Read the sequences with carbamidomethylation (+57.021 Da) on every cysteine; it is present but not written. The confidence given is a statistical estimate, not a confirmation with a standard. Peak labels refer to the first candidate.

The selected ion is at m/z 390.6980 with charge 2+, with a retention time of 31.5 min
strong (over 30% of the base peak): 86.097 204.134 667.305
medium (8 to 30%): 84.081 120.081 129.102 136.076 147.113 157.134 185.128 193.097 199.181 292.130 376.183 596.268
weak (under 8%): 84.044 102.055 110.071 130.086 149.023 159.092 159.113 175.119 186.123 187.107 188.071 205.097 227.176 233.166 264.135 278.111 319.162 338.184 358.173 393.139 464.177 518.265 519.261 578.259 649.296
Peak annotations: no assignments
Best hit: unknown
Observed mass: 779.381 Da

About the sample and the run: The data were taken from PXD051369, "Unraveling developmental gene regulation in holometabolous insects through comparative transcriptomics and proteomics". Sample from Bombyx mori. The sample: material: whole animal; time: egg, freshly laid (white); stage: egg. Peptides were produced with trypsin as the protease. Which instrument and fragmentation? Orbitrap Exploris 480 and HCD.